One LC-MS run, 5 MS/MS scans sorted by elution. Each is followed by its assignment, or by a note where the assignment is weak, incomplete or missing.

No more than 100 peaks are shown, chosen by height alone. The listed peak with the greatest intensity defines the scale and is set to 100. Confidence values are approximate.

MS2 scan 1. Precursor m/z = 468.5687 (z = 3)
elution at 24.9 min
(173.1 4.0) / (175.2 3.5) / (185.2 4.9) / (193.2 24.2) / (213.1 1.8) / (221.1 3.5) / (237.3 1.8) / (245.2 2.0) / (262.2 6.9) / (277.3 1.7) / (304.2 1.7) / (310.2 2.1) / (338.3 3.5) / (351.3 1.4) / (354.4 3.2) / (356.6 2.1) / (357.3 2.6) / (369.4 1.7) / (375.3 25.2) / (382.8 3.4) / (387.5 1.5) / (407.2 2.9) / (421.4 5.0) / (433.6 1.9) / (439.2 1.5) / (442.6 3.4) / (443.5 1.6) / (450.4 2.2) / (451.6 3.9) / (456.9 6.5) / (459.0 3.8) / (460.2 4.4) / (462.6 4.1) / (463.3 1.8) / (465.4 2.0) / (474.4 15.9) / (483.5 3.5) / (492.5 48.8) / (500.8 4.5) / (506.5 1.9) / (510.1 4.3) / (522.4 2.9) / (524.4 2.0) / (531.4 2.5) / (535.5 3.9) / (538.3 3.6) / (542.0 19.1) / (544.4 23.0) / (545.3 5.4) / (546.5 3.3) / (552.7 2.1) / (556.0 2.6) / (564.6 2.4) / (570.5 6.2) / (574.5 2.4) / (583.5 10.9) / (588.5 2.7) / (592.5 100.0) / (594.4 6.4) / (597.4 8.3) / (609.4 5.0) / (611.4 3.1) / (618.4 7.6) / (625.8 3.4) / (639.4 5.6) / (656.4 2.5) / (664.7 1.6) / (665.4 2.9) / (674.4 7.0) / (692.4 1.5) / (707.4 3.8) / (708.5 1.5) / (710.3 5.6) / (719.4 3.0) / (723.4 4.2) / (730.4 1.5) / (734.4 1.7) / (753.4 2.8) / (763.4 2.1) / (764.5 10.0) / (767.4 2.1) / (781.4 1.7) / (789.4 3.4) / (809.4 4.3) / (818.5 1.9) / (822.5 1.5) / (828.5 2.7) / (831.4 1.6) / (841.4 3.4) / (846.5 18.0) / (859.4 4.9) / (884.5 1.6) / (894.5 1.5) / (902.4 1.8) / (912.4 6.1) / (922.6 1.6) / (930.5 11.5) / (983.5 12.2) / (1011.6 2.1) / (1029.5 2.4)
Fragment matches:
175.2: y1
262.2: y2
375.3: y3
474.4: y4
846.5: y7
983.5: y8
492.5: y8++
542.0: y9++
592.5: y10++
221.1: b2
859.4: b7
930.5: b8
1029.5: b9
245.2: y2-NH3
583.5: y10-H2O++
841.4: b7-H2O
912.4: b8-H2O
193.2: a2
Rank 1: GYTVHD(cam)EAVISR
Probability correct: 35%
Alternatives: GYTVH(cam)DEAVISR (35%)
These differ only in where the modification sits.

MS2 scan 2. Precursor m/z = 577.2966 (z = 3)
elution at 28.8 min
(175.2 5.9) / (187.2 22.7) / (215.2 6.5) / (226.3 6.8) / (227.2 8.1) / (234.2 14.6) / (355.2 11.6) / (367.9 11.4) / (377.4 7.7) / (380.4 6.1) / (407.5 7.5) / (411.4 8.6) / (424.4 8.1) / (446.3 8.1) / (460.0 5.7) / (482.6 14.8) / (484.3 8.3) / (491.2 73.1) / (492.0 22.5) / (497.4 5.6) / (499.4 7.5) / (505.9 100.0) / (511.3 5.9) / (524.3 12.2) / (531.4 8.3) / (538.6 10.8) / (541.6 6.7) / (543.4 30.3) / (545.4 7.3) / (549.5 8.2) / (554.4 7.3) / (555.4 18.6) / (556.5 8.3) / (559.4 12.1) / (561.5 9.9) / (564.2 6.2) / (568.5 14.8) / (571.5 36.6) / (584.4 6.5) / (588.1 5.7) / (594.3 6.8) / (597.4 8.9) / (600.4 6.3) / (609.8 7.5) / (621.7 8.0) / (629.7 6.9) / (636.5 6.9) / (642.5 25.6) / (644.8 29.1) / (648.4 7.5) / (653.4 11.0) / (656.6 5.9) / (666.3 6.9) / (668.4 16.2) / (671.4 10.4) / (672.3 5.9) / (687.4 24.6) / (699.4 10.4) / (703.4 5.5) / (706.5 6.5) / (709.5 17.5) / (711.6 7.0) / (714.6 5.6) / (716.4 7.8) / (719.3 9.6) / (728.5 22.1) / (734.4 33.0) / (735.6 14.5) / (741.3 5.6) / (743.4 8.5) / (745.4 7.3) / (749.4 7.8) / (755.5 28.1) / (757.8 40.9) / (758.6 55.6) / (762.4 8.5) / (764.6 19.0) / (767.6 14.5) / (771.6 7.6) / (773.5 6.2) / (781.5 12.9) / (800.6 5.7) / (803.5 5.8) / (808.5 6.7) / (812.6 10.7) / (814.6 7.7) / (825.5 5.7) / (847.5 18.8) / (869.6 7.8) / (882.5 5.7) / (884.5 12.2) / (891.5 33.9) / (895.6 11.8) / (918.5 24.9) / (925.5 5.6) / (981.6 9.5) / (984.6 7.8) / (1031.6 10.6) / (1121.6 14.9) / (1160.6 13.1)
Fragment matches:
175.2: y1
411.4: y3
734.4: y5
367.9: y5++
847.5: y6
918.5: y7
460.0: y7++
1031.6: y8
1160.6: y9
644.8: y10++
709.5: y11++
757.8: y12++
505.9: y12+++
215.2: b2
882.5: b8
728.5: b12++
716.4: y5-H2O
187.2: a2
424.4: y6++ or y10-H2O+++
735.6: y5 isotope
Rank 1: DVPEKEIALYC(cam)HVR selected as M+1
Probability correct: 99%
Theoretical neutral mass: 1727.8665 Da

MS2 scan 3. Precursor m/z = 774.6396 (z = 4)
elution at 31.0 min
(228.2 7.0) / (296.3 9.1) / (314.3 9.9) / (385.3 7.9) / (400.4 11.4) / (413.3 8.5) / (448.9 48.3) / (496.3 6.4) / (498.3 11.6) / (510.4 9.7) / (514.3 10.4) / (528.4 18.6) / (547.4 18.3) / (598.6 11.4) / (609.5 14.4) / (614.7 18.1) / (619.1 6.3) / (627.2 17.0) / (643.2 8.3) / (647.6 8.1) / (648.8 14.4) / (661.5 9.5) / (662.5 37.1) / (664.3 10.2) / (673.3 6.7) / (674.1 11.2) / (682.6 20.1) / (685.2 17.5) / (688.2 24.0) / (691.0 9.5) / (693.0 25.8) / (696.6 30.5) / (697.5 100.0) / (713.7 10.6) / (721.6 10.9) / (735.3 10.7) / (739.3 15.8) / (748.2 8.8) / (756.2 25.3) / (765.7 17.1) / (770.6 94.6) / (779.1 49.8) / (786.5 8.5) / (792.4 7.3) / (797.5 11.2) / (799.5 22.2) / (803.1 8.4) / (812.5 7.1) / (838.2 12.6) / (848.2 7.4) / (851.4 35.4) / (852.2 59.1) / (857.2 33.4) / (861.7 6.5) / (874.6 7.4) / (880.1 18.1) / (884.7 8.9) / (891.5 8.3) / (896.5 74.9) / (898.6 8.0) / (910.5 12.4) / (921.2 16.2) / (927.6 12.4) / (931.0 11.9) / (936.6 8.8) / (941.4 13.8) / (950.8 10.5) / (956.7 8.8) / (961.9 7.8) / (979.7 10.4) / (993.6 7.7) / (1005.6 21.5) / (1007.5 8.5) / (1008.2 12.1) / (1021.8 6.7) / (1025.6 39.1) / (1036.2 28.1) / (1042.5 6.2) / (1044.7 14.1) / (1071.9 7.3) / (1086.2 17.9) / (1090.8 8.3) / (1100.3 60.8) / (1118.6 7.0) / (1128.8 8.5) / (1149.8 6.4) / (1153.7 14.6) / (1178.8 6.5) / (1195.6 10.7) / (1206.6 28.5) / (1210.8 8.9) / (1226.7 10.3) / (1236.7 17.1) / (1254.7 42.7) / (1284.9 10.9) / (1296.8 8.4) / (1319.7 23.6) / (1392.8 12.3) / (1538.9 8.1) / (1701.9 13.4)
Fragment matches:
547.4: y5
662.5: y6
799.5: y7
400.4: y7++
896.5: y8
448.9: y8++
1195.6: y12
598.6: y12++
1296.8: y13
697.5: y14++
779.1: y15++
921.2: y17++
614.7: y17+++
1149.8: y21++
961.9: y26+++
797.5: b7
910.5: b8
1025.6: b9
1153.7: b10
1254.7: b11
696.6: b12++
1538.9: b13
1701.9: b14
851.4: b14++
950.8: b16++
1036.2: b19++
1100.3: b20++
1236.7: b11-H2O
1226.7: a11
Rank 1: VLDDRVVLDQTHFYPTGGGQPHDTGTLR selected as M+1
Probability correct: 99%
Theoretical neutral mass: 3093.5268 Da

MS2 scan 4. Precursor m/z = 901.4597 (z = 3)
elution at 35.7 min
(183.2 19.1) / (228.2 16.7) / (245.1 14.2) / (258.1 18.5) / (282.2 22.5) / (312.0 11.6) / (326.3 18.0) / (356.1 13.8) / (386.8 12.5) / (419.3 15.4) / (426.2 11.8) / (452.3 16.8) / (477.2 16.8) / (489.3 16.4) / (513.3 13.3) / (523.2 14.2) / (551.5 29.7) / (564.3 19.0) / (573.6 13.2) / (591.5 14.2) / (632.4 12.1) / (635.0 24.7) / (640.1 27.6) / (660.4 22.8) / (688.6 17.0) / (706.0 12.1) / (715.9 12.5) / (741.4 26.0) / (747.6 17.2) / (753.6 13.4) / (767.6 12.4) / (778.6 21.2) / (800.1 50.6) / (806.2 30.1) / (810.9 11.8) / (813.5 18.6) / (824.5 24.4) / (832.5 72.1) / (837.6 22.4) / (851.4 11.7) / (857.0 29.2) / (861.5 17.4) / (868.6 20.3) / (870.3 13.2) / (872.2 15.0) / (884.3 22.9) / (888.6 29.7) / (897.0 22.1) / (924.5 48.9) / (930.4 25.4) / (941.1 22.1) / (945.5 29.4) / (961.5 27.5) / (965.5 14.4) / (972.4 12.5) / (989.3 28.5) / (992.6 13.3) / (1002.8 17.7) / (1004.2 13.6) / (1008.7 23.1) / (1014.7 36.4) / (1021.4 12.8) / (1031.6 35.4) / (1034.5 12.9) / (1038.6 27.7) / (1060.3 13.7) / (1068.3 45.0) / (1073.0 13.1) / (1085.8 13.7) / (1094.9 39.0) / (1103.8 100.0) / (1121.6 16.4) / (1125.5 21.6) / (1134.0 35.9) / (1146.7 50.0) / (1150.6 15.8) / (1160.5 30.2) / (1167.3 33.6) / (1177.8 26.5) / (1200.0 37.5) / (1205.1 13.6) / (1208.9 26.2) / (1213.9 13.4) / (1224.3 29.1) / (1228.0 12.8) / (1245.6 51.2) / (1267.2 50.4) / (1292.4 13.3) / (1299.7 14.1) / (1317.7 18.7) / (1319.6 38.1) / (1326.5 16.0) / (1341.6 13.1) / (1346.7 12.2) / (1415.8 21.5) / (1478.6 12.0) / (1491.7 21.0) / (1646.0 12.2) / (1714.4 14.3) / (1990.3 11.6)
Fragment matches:
489.3: y4
832.5: y7
452.3: y8++
1031.6: y9
1146.7: y10
1245.6: y11
1415.8: y13
1646.0: y15
924.5: y17++
989.3: y18++
1068.3: y20++
1103.8: y21++
1160.5: y22++
1208.9: y23++
806.2: y23+++
778.6: b16++
635.0: b13-H2O++
258.1: a3
Rank 1: GIDPIAGTETTTEGLVDQATEIRDAK selected as M+1
Probability correct: 99%
Theoretical neutral mass: 2700.3454 Da

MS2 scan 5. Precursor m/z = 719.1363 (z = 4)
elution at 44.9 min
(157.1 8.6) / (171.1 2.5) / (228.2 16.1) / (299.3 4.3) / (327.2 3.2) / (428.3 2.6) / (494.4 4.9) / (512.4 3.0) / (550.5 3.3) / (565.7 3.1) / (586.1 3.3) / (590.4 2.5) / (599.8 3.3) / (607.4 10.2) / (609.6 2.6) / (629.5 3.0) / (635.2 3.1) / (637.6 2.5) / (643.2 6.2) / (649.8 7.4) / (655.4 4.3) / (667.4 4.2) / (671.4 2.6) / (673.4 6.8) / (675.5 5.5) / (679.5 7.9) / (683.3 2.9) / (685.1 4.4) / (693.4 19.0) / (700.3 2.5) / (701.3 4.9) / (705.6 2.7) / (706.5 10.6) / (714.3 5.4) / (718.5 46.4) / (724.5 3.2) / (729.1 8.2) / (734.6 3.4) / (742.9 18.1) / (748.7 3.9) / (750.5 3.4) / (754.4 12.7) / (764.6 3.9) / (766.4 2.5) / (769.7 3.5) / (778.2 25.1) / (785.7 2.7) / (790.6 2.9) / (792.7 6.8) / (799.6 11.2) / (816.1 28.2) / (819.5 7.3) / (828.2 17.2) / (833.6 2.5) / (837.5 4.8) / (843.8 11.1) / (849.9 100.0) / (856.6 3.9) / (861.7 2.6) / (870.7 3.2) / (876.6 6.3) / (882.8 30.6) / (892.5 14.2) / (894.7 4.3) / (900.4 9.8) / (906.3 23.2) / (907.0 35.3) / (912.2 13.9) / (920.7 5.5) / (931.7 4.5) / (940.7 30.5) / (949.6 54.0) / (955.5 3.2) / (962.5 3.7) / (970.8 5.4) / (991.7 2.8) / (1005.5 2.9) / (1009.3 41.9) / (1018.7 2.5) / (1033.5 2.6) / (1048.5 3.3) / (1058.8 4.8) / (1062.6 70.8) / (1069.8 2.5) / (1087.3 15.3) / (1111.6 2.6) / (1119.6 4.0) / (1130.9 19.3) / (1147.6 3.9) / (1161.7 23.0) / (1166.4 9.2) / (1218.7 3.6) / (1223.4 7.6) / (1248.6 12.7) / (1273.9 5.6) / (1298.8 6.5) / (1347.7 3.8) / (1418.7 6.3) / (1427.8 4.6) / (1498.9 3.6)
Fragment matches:
494.4: y4
607.4: y5
706.5: y6
892.5: y7
949.6: y8
1062.6: y9
1161.7: y10
1298.8: y11
1498.9: y13
912.2: y16++
940.7: y17++
1009.3: y18++
1058.8: y19++
1087.3: y20++
1130.9: y21++
754.4: y21+++
1166.4: y22++
1223.4: y23++
816.1: y23+++
1273.9: y24++
849.9: y24+++
882.8: y25+++
157.1: b2
228.2: b3
327.2: b4
428.3: b5
700.3: b8
1147.6: b13
962.5: b20++
590.4: y5-NH3
1033.5: b12-NH3
299.3: a4
843.8: y24-H2O+++ or y24-NH3+++
900.4: b27+++ or y26-H2O+++
906.3: b19++ or y26+++
Rank 1: GVAVTNASGVHGPNIAEHVLGWVLTFAR selected as M+1
Probability correct: 99%
Theoretical neutral mass: 2871.5144 Da

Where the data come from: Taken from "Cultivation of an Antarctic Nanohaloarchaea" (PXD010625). Experimental condition: run type: fraction series; organism: Candidatus Nanohaloarchaeum antarcticus with Halorubrum lacusprofundi (enrichment co-culture); material: cells (whole cell protein extract); extract: SDS-PAGE gel slice, in-gel trypsin digest; fraction: gel slice below 52 kDa. The peptides come from proteins digested with trypsin. The measurements were made on Orbitrap Fusion Lumos. MS2 resolution: low (0.5 m/z tolerance).